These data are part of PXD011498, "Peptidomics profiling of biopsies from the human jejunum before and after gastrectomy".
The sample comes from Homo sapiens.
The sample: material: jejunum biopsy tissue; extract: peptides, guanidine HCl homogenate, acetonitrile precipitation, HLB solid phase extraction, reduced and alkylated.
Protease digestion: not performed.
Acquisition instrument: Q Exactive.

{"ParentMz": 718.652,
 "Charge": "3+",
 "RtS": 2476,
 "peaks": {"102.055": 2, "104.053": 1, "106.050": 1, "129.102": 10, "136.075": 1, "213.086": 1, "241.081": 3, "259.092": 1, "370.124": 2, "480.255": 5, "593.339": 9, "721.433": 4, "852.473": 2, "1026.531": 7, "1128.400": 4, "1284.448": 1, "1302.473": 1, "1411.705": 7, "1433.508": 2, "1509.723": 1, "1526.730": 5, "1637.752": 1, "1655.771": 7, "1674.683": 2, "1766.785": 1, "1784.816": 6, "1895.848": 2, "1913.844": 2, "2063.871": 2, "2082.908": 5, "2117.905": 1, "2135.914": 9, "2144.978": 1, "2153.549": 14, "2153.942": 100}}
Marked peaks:
y4	480.255
y5 +L	593.339
y6 +K	721.433
y7 +M	852.473
y9 +SS	1026.531
y12 +NRD	1411.705
y13 +D	1526.730
y14 +E	1655.771
y15 +E	1784.816
y16 +E	1913.844
b2 +(-17.03)-QE	241.081
b3 +E	370.124
b9	1128.400
b11 +SS	1302.473
b12 +M	1433.508
b14 +KL	1674.683
y14-H2O	1637.752
y16-H2O	1895.848
b11-H2O	1284.448
a2	213.086
prec	2153.942
imm(E)	102.055
imm(M)	104.053
Peptide matches:
#1 (-17.03)-QEEEEDNRDSSMKLSFRA, confident, 99%
Mods: cyclisation to pyroglutamate on the N-terminus; Formula: C87H136N26O36S; Theoretical neutral mass: 2152.9331 Da; Intensity explained: 78%; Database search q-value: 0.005; Source protein: Chromogranin-A (CHGA, P10645); Position in protein: 361-378; Taxon: Homo sapiens; Observed mass: 2152.934 Da